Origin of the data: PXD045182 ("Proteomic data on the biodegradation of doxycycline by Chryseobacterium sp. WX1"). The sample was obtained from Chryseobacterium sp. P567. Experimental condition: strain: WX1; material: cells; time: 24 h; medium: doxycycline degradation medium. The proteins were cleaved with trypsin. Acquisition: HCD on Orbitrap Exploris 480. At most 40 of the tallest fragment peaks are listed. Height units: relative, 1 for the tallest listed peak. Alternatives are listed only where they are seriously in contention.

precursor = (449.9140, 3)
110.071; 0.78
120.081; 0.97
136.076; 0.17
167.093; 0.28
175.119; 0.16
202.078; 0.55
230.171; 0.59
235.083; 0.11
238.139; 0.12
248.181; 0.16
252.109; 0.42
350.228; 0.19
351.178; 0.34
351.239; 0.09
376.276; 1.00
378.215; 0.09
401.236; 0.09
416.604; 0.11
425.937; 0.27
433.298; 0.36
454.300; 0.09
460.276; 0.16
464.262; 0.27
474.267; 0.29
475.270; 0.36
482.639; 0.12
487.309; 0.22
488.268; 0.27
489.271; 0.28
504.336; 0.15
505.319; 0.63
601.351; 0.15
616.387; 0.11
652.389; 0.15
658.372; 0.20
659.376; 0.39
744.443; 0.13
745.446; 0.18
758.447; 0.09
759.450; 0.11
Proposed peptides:
  NHVLMTFEK[TMT6plex] [99%]
Calculated monoisotopic mass: 1346.7219 Da | Explained intensity: 49% | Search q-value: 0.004 | Observed mass: 1346.720 Da
Annotated peaks: 376.276 (y1); 505.319 (y2); 652.389 (y3); 252.109 (b2); 351.178 (b3); 464.262 (b4); 487.309 (y2-H2O); 235.083 (b2-NH3); 110.071 (imm. H); 120.081 (imm. F); 230.171 (whole tag)